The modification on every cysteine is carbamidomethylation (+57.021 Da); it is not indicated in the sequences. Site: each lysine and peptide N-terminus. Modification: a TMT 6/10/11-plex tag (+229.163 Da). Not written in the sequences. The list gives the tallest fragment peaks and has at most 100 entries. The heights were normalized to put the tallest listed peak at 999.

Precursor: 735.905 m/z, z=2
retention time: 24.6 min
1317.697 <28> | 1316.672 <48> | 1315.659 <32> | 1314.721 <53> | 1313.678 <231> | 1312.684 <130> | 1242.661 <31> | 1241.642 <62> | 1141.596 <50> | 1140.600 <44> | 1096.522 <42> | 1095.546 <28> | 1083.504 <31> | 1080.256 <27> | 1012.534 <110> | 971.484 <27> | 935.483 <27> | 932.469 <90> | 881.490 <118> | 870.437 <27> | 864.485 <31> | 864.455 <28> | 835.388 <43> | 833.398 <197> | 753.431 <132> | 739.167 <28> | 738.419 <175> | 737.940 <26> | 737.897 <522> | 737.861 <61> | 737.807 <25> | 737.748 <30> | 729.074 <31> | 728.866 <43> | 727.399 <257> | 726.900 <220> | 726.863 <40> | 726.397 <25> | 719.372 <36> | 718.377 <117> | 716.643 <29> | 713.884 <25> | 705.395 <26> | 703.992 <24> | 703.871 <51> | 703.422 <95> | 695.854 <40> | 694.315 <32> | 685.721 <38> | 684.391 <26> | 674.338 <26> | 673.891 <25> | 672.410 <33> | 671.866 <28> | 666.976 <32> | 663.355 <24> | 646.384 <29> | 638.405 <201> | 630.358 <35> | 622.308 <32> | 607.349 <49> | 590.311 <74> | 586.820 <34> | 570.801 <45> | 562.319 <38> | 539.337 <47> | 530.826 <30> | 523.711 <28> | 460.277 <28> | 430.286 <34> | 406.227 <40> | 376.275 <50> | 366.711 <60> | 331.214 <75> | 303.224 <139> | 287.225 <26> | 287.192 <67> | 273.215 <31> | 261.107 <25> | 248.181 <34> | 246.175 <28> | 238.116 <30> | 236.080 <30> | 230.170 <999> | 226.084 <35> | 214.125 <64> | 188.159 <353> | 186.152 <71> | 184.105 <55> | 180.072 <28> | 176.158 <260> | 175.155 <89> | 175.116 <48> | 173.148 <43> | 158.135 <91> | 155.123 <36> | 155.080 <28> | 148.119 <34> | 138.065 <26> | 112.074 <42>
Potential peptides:
1. TQMQDVYK: 0.99
Elemental formula: C59[13C]8H109N13[15N]2O19S
Monoisotopic mass: 1469.7954 Da
Share of listed intensity explained: 41%
Backbone bonds with an ion: 7 of 7
Protein: ABC transporter domain-containing protein (HaLaN_00946, A0A699YHH0)
Measured neutral mass: 1469.795 Da
Residues whose order the peaks leave open: none
Identified fragments:
230.170: whole tag
303.224: a1
331.214: b1
376.275: y1
539.337: y2
562.319: a3
570.801: y7++
590.311: b3
638.405: y3
718.377: b4
726.900: precursor-H2O++
727.399: precursor-NH3++
753.431: y4
833.398: b5
864.455: y5-NH3
881.490: y5
932.469: b6
1012.534: y6
1095.546: b7
1140.600: y7
1141.596: y7 13C

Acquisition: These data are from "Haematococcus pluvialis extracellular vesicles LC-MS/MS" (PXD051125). The study profiles the proteins of extracellular vesicles isolated from the culture medium of the microalga Haematococcus pluvialis at three growth stages (green vegetative motile, green nonmotile, red nonmotile cyst), grown under high light and sodium acetate stress. Two biological replicates per stage were TMT-labelled, pooled, and fractionated by HPLC before LC-MS/MS. Conditions of this sample: organism: Haematococcus pluvialis; material: extracellular vesicles from culture medium; treatment: high light (350 µmol/m2/s) and sodium acetate (45 mM) stress; extract: exosome protein extraction kit, tryptic peptides; method: TMT labelling, HPLC fractionation, LC-MS/MS. Digestion enzyme: trypsin.